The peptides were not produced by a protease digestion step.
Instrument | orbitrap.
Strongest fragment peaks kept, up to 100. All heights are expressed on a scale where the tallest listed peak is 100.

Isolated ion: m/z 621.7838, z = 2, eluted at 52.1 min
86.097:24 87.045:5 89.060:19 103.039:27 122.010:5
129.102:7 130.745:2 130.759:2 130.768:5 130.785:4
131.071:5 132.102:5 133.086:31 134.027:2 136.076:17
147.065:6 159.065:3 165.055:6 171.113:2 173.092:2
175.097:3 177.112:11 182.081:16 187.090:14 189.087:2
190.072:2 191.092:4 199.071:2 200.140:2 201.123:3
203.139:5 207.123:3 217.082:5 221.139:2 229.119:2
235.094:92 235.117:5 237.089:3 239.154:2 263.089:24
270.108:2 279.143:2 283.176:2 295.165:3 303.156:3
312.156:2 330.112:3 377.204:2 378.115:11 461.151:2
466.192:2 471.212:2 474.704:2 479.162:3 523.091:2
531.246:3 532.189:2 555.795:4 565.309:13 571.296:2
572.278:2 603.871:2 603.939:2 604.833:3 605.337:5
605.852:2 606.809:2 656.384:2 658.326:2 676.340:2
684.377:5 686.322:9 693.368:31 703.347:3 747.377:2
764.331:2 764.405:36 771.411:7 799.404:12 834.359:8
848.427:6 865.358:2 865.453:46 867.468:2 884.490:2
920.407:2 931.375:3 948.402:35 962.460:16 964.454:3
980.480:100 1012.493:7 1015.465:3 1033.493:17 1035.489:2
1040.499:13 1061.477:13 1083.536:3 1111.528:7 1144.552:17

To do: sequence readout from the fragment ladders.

Precursor record: m/z 621.7838 | charge 2+ | neutral mass 1241.553 Da.

The y series goes from the C-terminus, and its starting value is water plus a proton (19.018):
y1 182.081: +163.063 = Y
y2 295.165: +113.084 = L/I
y4 565.309: +270.144 = tentatively N + R, order unknown
y5 693.368: +128.059 = Q
y6 764.405: +71.037 = A
Delta mass, final y ion to intact peptide (MH+): 478.16 = residues left unassigned

The b ladder begins at 1.007 (a proton) and is read from the N-terminus:
b(n) 479.162: +478.155 = residues left unassigned
b(n) 834.359: +355.197 = residues left unassigned
b(n) 948.402: +114.043 = N
b(n) 1061.477: +113.075 = L/I
MH+ minus water minus the last b ion: 163.07 = Y

Given the precursor mass, the b ion at 834.359 and the y ion at 565.309 break bonds that are 156.10 apart: R

The steps fix {478.155}AQRNLY, where a mass stands for residues that they leave open. I and L are not distinguished.

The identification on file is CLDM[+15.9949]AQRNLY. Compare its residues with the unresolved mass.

CLDM[+15.9949] accounts for the 478.155 gap (calc. 478.156).
Total: 1241.553 Da calculated, 1241.553 Da from the precursor.

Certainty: 99%
Matched peaks: 764.405 [y6], 948.402 [b8], 693.368 [y5], 86.097 [imm L/I], 1033.493 [a9], 136.076 [imm Y], 182.081 [y1], 1061.477 [b9], 565.309 [y4], 834.359 [b7], 295.165 [y2], 931.375 [b8-NH3], 479.162 [b4], 531.246 [b9²⁺], 532.189 [b5-H2O], 474.704 [b8²⁺], 920.407 [a8], 466.192 [b8-NH3²⁺], 747.377 [y6-NH3], 461.151 [b4-H2O], 676.340 [y5-NH3]